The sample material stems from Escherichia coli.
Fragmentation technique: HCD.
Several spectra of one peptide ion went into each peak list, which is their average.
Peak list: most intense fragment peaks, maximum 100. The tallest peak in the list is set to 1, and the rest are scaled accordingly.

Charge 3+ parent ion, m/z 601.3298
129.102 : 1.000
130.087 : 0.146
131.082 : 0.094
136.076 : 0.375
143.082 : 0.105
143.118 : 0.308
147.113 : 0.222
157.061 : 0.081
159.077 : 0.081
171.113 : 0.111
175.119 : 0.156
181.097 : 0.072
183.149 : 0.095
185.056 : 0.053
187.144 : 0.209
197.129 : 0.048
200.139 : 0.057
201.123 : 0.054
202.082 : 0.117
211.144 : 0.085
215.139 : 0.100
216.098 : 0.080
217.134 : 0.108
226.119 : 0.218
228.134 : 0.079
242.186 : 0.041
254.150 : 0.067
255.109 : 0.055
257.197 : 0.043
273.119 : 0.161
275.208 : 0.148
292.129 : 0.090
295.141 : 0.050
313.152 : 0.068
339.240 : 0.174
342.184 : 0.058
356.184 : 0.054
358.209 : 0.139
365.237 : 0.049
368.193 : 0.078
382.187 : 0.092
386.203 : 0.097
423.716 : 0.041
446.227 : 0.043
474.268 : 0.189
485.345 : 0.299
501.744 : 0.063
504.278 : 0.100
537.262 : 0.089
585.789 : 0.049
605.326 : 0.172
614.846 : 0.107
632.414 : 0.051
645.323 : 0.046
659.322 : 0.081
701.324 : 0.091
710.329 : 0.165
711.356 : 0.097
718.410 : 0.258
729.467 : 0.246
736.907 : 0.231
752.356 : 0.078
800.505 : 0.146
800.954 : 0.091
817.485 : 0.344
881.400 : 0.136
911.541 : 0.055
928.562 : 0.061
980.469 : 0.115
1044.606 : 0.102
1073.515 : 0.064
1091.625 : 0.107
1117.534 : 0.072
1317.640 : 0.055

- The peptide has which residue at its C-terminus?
  Lysine, K.

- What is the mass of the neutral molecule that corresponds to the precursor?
  Neutral mass: 1800.968 Da; formula: (m/z − 1.00728) × 3.

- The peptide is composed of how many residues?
  Its length is 15 residues.

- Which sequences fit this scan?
  SNKPFHYQAPFPLKK (99%)

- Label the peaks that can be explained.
  129.102 [y1-18], 130.087 [y1-17], 136.076 [imm(Y)], 147.113 [y1], 185.056 [b2-17], 202.082 [b2], 257.197 [y2-18], 275.208 [y2], 313.152 [b3-17], 339.240 [internal PLK], 342.184 [internal PFP], 356.184 [b6^2], 358.209 [internal FPL], 365.237 [y6^2], 382.187 [internal PFH], 485.345 [y4], 501.744 [b8^2], 537.262 [b9^2], 585.789 [b10^2], 614.846 [y10^2], 632.414 [y5], 659.322 [b11^2], 711.356 [b6], 729.467 [y6], 736.907 [y12^2], 800.505 [y7], 800.954 [y13^2], 911.541 [y8-17], 928.562 [y8], 1073.515 [b9], 1091.625 [y9], 1317.640 [b11]